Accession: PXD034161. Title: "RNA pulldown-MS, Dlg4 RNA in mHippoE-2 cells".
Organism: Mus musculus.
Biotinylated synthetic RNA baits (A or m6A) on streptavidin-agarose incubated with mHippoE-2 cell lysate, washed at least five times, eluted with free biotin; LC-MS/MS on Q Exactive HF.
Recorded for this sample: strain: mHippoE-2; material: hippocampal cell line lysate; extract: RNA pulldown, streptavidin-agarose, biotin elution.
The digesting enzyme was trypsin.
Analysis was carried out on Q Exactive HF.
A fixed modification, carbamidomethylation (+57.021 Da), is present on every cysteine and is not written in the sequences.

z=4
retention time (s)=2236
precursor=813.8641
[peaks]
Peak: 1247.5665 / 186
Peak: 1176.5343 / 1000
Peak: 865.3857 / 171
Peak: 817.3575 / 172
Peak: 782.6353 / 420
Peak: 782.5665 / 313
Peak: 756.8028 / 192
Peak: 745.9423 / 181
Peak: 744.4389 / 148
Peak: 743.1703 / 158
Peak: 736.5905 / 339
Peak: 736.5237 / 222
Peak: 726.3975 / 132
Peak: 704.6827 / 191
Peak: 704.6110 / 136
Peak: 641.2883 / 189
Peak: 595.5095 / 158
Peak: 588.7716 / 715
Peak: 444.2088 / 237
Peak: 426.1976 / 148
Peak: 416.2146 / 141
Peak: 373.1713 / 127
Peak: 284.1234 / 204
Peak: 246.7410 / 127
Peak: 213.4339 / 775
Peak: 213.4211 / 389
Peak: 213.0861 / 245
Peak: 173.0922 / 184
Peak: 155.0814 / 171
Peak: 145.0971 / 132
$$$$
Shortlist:
1. ATEAAPQPHEASGEAEATEQAPDVSEQADTSK (prob. 60%)
2. something else (prob. 40%)
Peak annotations:
145.0971  a(2)
155.0814  b(2)-H2O
173.0922  b(2)
213.0861  int(PD)
284.1234  b(3)-H2O
373.1713  b(4)
416.2146  a(5)
426.1976  b(5)-H2O
444.2088  b(5)
588.7716  y(11)^2
865.3857  y(8)
1176.5343  y(11)
1247.5665  b(13)